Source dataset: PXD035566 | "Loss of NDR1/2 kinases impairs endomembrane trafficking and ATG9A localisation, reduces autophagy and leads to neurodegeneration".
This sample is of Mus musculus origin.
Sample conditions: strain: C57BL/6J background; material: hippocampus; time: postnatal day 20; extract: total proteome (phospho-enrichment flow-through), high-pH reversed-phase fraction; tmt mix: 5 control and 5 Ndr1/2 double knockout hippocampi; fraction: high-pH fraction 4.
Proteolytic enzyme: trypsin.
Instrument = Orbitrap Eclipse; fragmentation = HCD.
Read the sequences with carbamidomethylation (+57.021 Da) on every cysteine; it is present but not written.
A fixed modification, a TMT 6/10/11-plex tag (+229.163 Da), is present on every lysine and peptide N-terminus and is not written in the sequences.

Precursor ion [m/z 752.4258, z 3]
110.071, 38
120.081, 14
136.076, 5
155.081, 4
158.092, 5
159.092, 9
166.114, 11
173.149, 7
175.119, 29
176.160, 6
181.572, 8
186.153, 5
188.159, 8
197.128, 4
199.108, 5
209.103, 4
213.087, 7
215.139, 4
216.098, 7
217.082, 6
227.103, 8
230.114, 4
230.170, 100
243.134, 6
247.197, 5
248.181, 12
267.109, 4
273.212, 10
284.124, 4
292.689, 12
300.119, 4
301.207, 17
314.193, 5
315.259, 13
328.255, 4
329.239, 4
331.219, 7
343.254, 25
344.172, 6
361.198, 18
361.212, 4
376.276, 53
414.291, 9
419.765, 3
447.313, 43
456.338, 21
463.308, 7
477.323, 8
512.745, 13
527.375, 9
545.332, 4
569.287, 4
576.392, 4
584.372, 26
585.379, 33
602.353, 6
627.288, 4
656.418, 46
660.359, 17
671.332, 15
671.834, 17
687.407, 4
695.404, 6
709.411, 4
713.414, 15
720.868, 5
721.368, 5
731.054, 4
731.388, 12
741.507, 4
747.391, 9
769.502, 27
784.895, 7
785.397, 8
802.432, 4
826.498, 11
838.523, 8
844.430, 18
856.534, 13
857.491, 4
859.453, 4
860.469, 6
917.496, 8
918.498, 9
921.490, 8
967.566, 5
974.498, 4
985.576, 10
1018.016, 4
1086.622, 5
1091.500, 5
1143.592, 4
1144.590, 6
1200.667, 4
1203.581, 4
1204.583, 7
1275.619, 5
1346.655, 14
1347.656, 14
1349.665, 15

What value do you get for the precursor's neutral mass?
The m/z less the proton mass (1.00728), all multiplied by 3, is 2254.256 Da.

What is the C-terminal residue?
Residue: lysine (K).

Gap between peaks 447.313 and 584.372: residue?
The difference is 137.059, which corresponds to histidine (H), residue mass 137.059.

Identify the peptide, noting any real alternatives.
LLEAISETNTQLEHAK (firm)

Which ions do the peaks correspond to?
110.07,imm(H)
230.17,cleaved tag
292.69,y3 2+
315.26,a1
343.25,b1
376.28,y1
447.31,y2
456.34,b2
584.37,y3
585.38,b3
656.42,b4
695.40,y4-H2O
713.41,y4
741.51,a5
769.50,b5
826.50,y5
838.52,b6-H2O
856.53,b6
967.57,b7-H2O
985.58,b7
1086.62,b8
1200.67,b9

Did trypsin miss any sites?
None were missed.

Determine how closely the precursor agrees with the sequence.
Theoretical m/z = 752.4264, thus error = -0.8 ppm.

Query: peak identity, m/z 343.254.
m/z 343.254 is due to b1, that is, the first residue (L), charge 1+.